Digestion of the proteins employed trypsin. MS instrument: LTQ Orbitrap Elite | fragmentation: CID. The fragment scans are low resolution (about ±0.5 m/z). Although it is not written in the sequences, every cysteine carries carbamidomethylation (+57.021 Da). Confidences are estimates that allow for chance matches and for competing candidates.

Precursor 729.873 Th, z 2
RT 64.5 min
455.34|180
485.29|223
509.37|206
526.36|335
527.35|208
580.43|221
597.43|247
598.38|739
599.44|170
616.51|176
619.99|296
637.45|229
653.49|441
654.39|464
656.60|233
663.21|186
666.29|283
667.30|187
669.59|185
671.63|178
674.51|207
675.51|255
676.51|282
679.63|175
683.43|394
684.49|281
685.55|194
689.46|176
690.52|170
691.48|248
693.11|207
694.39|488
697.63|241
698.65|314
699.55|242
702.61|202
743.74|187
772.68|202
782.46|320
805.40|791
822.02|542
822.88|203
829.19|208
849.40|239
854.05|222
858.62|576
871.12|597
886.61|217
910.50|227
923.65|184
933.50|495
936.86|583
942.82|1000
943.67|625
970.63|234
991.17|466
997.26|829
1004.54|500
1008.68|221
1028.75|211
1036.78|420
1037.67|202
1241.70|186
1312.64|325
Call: NNILAQAGQSMLAQ - near certain
PTMs: none; Explained intensity: 21%; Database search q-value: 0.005; Neutral mass: 1457.731 Da; Termini: one end was not made by the enzyme
Fragment annotation: 455.34 -> b4, 509.37 -> b5-NH3, 526.36 -> b5, 637.45 -> b6-NH3, 654.39 -> b6, 782.46 -> b8, 805.40 -> y8, 910.50 -> b9, 933.50 -> y9, 1004.54 -> y10, 1241.70 -> b12, 1312.64 -> b13